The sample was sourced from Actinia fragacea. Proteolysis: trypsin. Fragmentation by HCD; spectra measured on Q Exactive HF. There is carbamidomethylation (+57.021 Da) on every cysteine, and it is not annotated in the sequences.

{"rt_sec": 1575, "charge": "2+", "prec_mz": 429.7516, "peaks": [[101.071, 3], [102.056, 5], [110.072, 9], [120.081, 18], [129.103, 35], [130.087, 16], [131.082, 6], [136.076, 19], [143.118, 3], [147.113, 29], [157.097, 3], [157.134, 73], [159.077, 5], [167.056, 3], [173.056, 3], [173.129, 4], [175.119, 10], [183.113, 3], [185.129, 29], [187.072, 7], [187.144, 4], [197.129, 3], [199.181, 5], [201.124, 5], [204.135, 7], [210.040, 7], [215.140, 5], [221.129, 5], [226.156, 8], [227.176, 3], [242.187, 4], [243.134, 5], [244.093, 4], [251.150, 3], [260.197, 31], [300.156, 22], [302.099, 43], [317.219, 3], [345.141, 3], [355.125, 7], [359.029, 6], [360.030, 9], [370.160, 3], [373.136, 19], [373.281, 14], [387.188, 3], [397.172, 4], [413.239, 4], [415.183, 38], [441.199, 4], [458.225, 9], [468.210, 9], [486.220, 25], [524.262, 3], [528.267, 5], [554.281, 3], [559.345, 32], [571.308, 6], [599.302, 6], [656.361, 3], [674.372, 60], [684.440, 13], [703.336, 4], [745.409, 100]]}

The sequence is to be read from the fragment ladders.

The precursor, m/z 429.7516 with charge state 2+, has neutral mass 857.489 Da.

y-ion ladder, read starting at the C-terminus, from H2O plus a proton (19.018):
y1 147.113: +128.095 = K
y2 260.197: +113.084 = L/I
y3 373.281: +113.084 = L/I
y(n) 559.345: +186.064 = perhaps W, or A + D, or E + G (order unknown)
y(n) 674.372: +115.027 = D
y(n) 745.409: +71.037 = A
Delta mass, final y ion to intact peptide (MH+): 113.09 = L/I

b ladder (N-terminus first), start = proton (1.007):
b2 185.129: +184.122 = perhaps A + L/I (order unknown)
b3 300.156: +115.027 = D
b(n) 486.220: +186.064 = perhaps W, or A + D, or E + G (order unknown)
b(n) 599.302: +113.082 = L/I
Final b -> MH+ less water: 241.18 = perhaps K + L/I (order unknown)

What the steps support is LAD<186.064>LLK; they leave the rest open. Mass does not tell L from I, so L stands for either.

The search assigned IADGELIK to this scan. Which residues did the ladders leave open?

186.064: GE, 186.064 by calculation
Whole peptide: calculated 857.486 Da, measured 857.489.

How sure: very high
Interpreted peaks:
745.409 → y7
157.134 → a2
674.372 → y6
302.099 → internal DGE
415.183 → internal DGEL
129.103 → y1-H2O
559.345 → y5
260.197 → y2
185.129 → b2
147.113 → y1
486.220 → b5
300.156 → b3
373.136 → internal ADGE
130.087 → y1-NH3
373.281 → y3
458.225 → a5
468.210 → b5-H2O
187.072 → internal AD
599.302 → b6
571.308 → a6
199.181 → internal LI-CO
215.140 → internal EL-CO
243.134 → internal EL
102.056 → Imm-E
159.077 → internal AD-CO
242.187 → y2-H2O
413.239 → internal GELI
244.093 → internal ADG
227.176 → internal LI
173.056 → internal DG
656.361 → y6-H2O